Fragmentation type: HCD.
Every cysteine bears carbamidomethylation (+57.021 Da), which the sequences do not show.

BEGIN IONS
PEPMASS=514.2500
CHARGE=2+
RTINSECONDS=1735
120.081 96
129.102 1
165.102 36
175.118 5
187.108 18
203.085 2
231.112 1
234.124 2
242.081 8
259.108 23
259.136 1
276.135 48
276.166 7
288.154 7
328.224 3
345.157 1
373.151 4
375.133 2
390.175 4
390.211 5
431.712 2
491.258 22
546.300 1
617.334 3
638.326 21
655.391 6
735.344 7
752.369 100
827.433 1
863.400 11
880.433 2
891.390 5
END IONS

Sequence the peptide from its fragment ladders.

The 2+ precursor ion, m/z 514.2500, has neutral mass 1026.485 Da.

y ladder, starting at 19.018 for water plus a proton, read from the C-terminus:
y1 175.118: +156.100 = R
y2 276.166: +101.048 = T
y3 390.211: +114.045 = N
y4 491.258: +101.047 = T
y5 638.326: +147.068 = F
y6 752.369: +114.043 = N
y7 880.433: +128.064 = Q
Last y ion to whole peptide (MH+): 147.06 = F

b series, N-terminal residue first, counted from a proton (1.007):
b2 276.135: +275.128 = a gap consistent with F + Q, or K + M(+15.99)
b3 390.175: +114.040 = N

With a calculated mass of 1026.488 Da, FQNFTNTR is the matched peptide.

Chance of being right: 0.99
Fragment annotation:
120.08: imm(F)
175.12: y1
259.11: b2-NH3
259.14: y2-NH3
276.14: b2
276.17: y2
373.15: b3-NH3
390.18: b3
390.21: y3
431.71: y7-H2O++
491.26: y4
638.33: y5
735.34: y6-NH3
752.37: y6
863.40: y7-NH3
880.43: y7